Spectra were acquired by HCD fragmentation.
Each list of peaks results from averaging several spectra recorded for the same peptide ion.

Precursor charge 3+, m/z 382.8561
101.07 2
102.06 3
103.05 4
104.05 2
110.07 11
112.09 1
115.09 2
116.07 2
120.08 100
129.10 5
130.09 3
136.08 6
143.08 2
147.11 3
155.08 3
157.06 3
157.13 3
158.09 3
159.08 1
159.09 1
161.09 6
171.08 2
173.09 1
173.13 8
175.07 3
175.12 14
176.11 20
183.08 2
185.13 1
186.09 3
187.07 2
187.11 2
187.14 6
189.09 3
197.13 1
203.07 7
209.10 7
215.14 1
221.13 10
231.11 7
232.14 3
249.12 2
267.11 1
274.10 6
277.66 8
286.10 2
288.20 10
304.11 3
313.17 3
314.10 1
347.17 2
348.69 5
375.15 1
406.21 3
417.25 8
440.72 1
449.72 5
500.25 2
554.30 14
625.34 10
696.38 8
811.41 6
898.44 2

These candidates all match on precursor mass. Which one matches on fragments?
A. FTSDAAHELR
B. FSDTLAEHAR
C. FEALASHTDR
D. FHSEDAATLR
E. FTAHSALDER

A. The counts of b and y ions that match are 15 for A, 4 for B, 2 for C, 3 for D and 5 for E.

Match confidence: secure, 99%
Fragment annotation: [(175.12, "y1"), (288.20, "y2"), (417.25, "y3"), (554.30, "y4"), (277.66, "y4++"), (625.34, "y5"), (313.17, "y5++"), (696.38, "y6"), (348.69, "y6++"), (811.41, "y7"), (406.21, "y7++"), (898.44, "y8"), (449.72, "y8++"), (500.25, "y9++"), (249.12, "b2"), (158.09, "y1-NH3"), (440.72, "y8-H2O++"), (231.11, "b2-H2O"), (221.13, "a2"), (115.09, "internal AA-CO"), (143.08, "internal AA"), (159.08, "internal DA-CO"), (161.09, "internal TS-CO"), (171.08, "internal TS-H2O"), (175.07, "internal SD-CO"), (187.07, "internal DA"), (189.09, "internal TS"), (203.07, "internal SD"), (209.10, "internal AH"), (267.11, "internal HE"), (274.10, "internal SDA"), (286.10, "internal TSD-H2O"), (304.11, "internal TSD"), (375.15, "internal TSDA"), (102.06, "imm(E)"), (110.07, "imm(H)"), (112.09, "imm(R-NH3)"), (120.08, "imm(F)")]